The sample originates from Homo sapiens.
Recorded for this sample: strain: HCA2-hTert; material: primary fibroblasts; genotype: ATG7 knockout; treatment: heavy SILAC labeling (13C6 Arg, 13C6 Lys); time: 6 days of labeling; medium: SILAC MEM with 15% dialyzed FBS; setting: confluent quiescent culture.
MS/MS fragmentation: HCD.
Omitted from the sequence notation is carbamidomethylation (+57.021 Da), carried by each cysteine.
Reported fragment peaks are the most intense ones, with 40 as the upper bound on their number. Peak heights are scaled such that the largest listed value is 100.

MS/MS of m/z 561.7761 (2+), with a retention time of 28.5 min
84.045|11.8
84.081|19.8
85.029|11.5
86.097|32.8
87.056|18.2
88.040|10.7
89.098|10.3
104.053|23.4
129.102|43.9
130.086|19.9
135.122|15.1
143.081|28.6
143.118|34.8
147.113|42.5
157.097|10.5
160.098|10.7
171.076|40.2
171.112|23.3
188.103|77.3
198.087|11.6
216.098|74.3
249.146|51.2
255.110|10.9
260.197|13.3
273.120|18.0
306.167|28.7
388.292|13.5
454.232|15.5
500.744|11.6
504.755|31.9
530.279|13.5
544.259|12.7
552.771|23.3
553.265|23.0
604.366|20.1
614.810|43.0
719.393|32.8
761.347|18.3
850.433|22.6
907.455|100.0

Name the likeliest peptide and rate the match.
NTGMDTDKIK
Confidence: very strong, 99%

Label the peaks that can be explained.
ion	m/z
immonium K-NH3	84.081
immonium L/I	86.097
a1	87.056
immonium D	88.040
immonium M	104.053
y1-H2O	129.102
y1-NH3	130.086
y1	147.113
a2	188.103
b2-H2O	198.087
b2	216.098
b3-H2O	255.110
y2	260.197
b3	273.120
y3	388.292
y8^2	454.232
y9^2	504.755
parent-H2O^2	552.771
parent-NH3^2	553.265
y5	604.366
y6	719.393
y7	850.433
y8	907.455

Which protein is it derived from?
T-complex protein 1 subunit beta (CCT2, P78371), residues 241 to 250.

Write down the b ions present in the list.
b2 and b3.

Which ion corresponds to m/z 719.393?
At m/z 719.393 the ion is y6, which denotes the last 6 residues (DTDKIK), charge 1+.